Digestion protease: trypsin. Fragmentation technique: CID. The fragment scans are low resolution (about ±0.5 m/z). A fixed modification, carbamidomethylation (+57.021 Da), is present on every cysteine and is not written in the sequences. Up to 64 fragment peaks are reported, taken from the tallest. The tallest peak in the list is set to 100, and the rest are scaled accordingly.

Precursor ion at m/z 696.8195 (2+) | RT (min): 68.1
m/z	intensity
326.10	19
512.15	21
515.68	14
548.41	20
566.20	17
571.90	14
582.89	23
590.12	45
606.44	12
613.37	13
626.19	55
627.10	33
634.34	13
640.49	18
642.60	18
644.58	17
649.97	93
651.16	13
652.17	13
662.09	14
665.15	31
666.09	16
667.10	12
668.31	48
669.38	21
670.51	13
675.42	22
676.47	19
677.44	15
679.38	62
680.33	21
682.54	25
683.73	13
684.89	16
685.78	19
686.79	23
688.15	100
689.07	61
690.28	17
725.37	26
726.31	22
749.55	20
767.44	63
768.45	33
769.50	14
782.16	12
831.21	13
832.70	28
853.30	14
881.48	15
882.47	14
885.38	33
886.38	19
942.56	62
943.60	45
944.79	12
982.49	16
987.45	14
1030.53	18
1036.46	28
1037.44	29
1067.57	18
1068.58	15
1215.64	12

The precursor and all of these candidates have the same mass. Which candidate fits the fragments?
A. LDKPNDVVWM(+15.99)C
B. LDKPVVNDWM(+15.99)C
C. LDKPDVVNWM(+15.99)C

The answer is LDKPDVVNWM(+15.99)C, option C. Matched b and y fragment ions: 9 for A, 9 for B and 11 for C.

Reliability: confident
Annotation: [(688.15, "precursor-H2O²⁺"), (767.44, "b7"), (626.19, "y4"), (668.31, "b6"), (768.45, "b7 M+1"), (1036.46, "y8"), (725.37, "y5"), (582.89, "y9²⁺"), (669.38, "b6 M+1"), (512.15, "y3"), (326.10, "y2"), (640.49, "y10²⁺"), (1067.57, "b9"), (881.48, "b8"), (1068.58, "b9 M+1")]